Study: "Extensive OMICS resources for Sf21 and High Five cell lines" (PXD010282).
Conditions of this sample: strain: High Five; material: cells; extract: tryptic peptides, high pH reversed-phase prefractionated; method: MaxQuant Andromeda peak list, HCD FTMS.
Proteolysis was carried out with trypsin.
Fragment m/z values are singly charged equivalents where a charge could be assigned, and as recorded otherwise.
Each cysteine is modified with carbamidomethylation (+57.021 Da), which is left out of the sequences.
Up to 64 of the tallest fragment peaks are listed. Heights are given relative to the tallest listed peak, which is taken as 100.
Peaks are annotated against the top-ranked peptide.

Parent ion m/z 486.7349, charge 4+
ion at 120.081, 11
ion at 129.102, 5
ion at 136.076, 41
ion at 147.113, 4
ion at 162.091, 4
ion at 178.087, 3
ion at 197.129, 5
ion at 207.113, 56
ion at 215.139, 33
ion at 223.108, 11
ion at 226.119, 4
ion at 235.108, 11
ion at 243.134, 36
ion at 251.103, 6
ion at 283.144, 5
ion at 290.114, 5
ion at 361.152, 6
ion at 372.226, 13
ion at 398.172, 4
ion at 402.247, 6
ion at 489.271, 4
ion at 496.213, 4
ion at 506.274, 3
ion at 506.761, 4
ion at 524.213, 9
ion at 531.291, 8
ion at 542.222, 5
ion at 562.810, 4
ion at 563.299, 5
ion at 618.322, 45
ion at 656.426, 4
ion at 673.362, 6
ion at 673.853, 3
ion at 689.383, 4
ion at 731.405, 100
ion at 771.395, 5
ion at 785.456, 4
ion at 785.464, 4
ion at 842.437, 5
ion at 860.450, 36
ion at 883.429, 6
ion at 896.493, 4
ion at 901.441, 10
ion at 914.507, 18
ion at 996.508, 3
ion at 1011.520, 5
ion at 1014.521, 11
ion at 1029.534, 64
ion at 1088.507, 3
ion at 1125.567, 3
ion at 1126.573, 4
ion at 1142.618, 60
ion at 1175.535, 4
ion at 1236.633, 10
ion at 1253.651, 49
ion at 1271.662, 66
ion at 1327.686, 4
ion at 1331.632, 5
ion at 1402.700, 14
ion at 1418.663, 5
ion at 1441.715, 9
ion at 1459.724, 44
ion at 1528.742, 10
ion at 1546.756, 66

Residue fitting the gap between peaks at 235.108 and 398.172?
The separation is 163.064, consistent with tyrosine (Y) at residue mass 163.063.

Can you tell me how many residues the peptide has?
Its length is 16 residues.

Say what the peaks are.
120.081 = Imm-F | 129.102 = y1-H2O | 136.076 = Imm-Y | 147.113 = y1 | 207.113 = a2 | 215.139 = int EI-CO | 223.108 = int YS-CO | 226.119 = int PQ | 235.108 = b2 | 243.134 = int EI | 251.103 = int YS | 372.226 = y3 | 398.172 = b3 | 506.761 = y8-NH3^2 | 524.213 = b5-H2O | 542.222 = b5 | 562.810 = y9-H2O^2 | 563.299 = y9-NH3^2 | 656.426 = y5 | 785.464 = y6 | 896.493 = y7-H2O | 914.507 = y7 | 1011.520 = y8-H2O | 1029.534 = y8 | 1142.618 = y9 | 1253.651 = y10-H2O | 1271.662 = y10 | 1402.700 = y11 | 1441.715 = y12-H2O | 1459.724 = y12 | 1528.742 = y13-H2O | 1546.756 = y13

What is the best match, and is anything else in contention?
SFYSGMEIDEERKPQK - near certain

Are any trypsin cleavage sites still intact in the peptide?
1 left uncut: after R12.